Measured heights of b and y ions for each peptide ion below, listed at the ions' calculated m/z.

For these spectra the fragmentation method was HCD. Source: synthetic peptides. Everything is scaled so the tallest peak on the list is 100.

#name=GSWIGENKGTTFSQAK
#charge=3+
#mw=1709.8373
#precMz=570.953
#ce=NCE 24
#	Product m/z	rel_int [%]	assignment
1	145.061	1.39	b2
2	147.113	0.40	y1
3	218.150	0.38	y2
4	290.658	0.21	y5^2+
5	331.140	13.95	b3
6	341.182	0.73	y6^2+
7	433.241	2.29	y4
8	444.224	5.32	b4
9	484.264	0.70	y9^2+
10	501.246	0.74	b5
11	541.285	5.13	y10^2+
12	580.309	2.88	y5
13	605.807	5.30	y11^2+
14	630.288	0.24	b6
15	634.318	100.00	y12^2+
16	681.357	3.53	y6
17	690.859	45.31	y13^2+
18	782.404	1.48	y7
19	783.899	8.22	y14^2+
20	839.426	5.05	y8
21	929.448	0.59	b9
22	967.521	0.23	y9
23	1030.495	0.32	b10

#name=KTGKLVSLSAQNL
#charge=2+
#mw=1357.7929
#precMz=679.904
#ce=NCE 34
#	Product m/z	rel_int [%]	assignment
1	132.102	32.78	y1
2	230.150	15.32	b2
3	246.145	100.00	y2
4	287.171	17.70	b3
5	314.213	1.25	b6^2+
6	357.729	2.36	b7^2+
7	374.203	23.24	y3
8	414.271	5.23	b8^2+
9	415.266	51.01	b4
10	445.241	6.55	y4
11	457.787	9.86	b9^2+
12	493.306	27.26	b10^2+
13	528.350	32.17	b5
14	532.273	6.03	y5
15	557.335	31.18	b11^2+
16	614.356	18.02	b12^2+
17	627.419	80.09	b6
18	645.357	2.87	y6
19	714.451	26.66	b7
20	732.389	2.98	y7
21	827.535	57.05	b8
22	831.457	1.44	y8
23	914.567	37.77	b9
24	985.604	56.28	b10
25	1113.663	47.34	b11
26	1129.658	3.36	y11
27	1227.706	3.71	b12
28	1230.705	3.57	y12

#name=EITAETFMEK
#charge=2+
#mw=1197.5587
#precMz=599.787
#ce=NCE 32
#	Product m/z	rel_int [%]	assignment
1	147.113	14.56	y1
2	243.134	18.26	b2
3	276.155	18.52	y2
4	344.182	3.33	b3
5	407.196	22.73	y3
6	554.264	17.31	y4
7	655.312	50.73	y5
8	784.355	69.92	y6
9	855.392	52.44	y7
10	956.439	100.00	y8

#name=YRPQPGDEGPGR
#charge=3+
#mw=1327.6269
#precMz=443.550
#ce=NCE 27
#	Product m/z	rel_int [%]	assignment
1	165.100	12.48	y3^2+
2	175.119	4.53	y1
3	193.611	5.72	y4^2+
4	209.116	0.53	b3^2+
5	232.140	8.15	y2
6	258.132	0.47	y5^2+
7	273.145	8.42	b4^2+
8	315.646	0.95	y6^2+
9	320.172	27.56	b2
10	321.672	9.95	b5^2+
11	329.193	30.35	y3
12	350.182	13.18	b6^2+
13	386.215	69.09	y4
14	392.683	55.91	y8^2+
15	407.696	7.36	b7^2+
16	417.224	3.68	b3
17	472.217	4.17	b8^2+
18	500.728	1.73	b9^2+
19	505.239	2.55	y10^2+
20	515.257	40.75	y5
21	545.283	100.00	b4
22	583.289	3.02	y11^2+
23	630.284	37.87	y6
24	687.306	27.10	y7
25	699.357	9.12	b6
26	784.358	26.27	y8
27	814.384	15.04	b7
28	943.427	2.22	b8
29	1000.448	1.31	b9

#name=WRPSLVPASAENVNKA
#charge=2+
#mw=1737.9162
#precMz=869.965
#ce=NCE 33
#	Product m/z	rel_int [%]	assignment
1	218.150	31.08	y2
2	332.193	30.74	y3
3	343.188	25.34	b2
4	431.261	6.35	y4
5	454.261	3.61	b8^2+
6	497.777	7.27	b9^2+
7	533.296	6.31	b10^2+
8	545.304	6.09	y5
9	597.817	11.15	b11^2+
10	640.357	10.11	b5
11	654.838	12.52	b12^2+
12	674.347	4.03	y6
13	704.373	13.95	b13^2+
14	739.425	100.00	b6
15	745.384	2.27	y7
16	825.442	5.68	b15^2+
17	832.416	3.16	y8
18	907.515	14.49	b8
19	994.547	10.90	b9
20	1000.506	25.66	y10
21	1065.584	18.20	b10
22	1194.627	29.88	b11
23	1308.670	28.39	b12
24	1396.743	5.89	y14
25	1407.738	18.43	b13
26	1521.781	19.27	b14

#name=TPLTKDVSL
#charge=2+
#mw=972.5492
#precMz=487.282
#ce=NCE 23
#	Product m/z	rel_int [%]	assignment
1	132.102	16.31	y1
2	199.108	19.71	b2
3	219.134	25.00	y2
4	312.192	9.83	b3
5	318.202	0.87	y3
6	328.684	0.32	b6^2+
7	378.219	2.47	b7^2+
8	388.232	8.75	y7^2+
9	413.239	5.97	b4
10	421.735	13.70	b8^2+
11	433.229	0.66	y4
12	436.758	100.00	y8^2+
13	541.334	1.47	b5
14	561.324	7.67	y5
15	656.361	2.99	b6
16	662.372	25.24	y6
17	755.430	15.93	b7
18	775.456	30.22	y7
19	842.462	13.11	b8
20	872.509	5.18	y8

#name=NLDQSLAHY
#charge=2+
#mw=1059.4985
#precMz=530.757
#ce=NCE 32
#	Product m/z	rel_int [%]	assignment
1	182.081	12.98	y1
2	228.134	37.77	b2
3	319.140	100.00	y2
4	343.161	9.04	b3
5	359.680	1.39	y6^2+
6	390.177	41.75	y3
7	503.261	13.21	y4
8	558.252	1.49	b5
9	590.293	34.57	y5
10	718.352	19.34	y6
11	833.379	98.05	y7
12	946.463	4.83	y8

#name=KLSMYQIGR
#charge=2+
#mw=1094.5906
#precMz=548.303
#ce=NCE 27
#	Product m/z	rel_int [%]	assignment
1	175.119	9.09	y1
2	232.140	7.02	y2
3	242.186	21.49	b2
4	318.677	0.41	y5^2+
5	329.218	3.87	b3
6	345.224	5.21	y3
7	384.197	0.60	y6^2+
8	427.713	0.71	y7^2+
9	460.259	2.93	b4
10	473.283	9.15	y4
11	484.255	1.62	y8^2+
12	623.322	2.21	b5
13	636.346	17.92	y5
14	767.387	13.84	y6
15	854.419	100.00	y7
16	864.465	2.05	b7
17	921.486	0.88	b8
18	967.503	44.66	y8

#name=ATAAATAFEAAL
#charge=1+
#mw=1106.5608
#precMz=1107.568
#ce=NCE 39
#	Product m/z	rel_int [%]	assignment
1	132.102	4.30	y1
2	173.092	60.89	b2
3	203.139	4.72	y2
4	244.129	100.00	b3
5	315.166	96.24	b4
6	386.203	33.30	b5
7	487.251	16.28	b6
8	558.288	6.49	b7
9	705.357	1.37	b8

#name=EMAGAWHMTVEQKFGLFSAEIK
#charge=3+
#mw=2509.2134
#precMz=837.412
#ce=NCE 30
#	Product m/z	rel_int [%]	assignment
1	147.113	51.95	y1
2	260.197	55.18	y2
3	261.090	32.30	b2
4	389.239	7.64	y3
5	547.309	25.17	y5
6	570.327	10.85	y10^2+
7	694.377	30.03	y6
8	748.411	7.89	y13^2+
9	783.324	8.60	b7
10	864.483	96.39	y8
11	932.985	31.69	y16^2+
12	1011.551	100.00	y9
13	1026.025	31.32	y17^2+
14	1090.054	19.45	y19^2+
15	1125.572	35.74	y20^2+
16	1243.523	34.35	b11
17	1371.582	7.95	b12
18	1396.747	8.50	y12

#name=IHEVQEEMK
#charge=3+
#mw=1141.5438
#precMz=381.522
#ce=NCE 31
#	Product m/z	rel_int [%]	assignment
1	147.113	72.41	y1
2	251.150	59.96	b2
3	278.153	40.11	y2
4	380.193	100.00	b3
5	382.186	4.72	y6^2+
6	479.261	23.40	b4
7	536.238	4.58	y4

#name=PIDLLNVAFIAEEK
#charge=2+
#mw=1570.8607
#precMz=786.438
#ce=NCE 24
#	Product m/z	rel_int [%]	assignment
1	147.113	5.88	y1
2	211.144	42.72	b2
3	276.155	16.83	y2
4	326.171	58.94	b3
5	405.198	12.38	y3
6	439.255	67.92	b4
7	476.235	32.25	y4
8	552.339	45.43	b5
9	589.319	16.92	y5
10	666.382	17.07	b6
11	736.388	24.51	y6
12	765.451	32.03	b7
13	807.425	78.52	y7
14	836.488	11.05	b8
15	906.493	30.32	y8
16	983.556	8.11	b9
17	1020.536	100.00	y9
18	1096.640	9.27	b10
19	1133.620	53.56	y10
20	1167.677	6.56	b11
21	1246.704	18.51	y11
22	1296.720	5.23	b12
23	1361.731	77.10	y12
24	1474.815	5.93	y13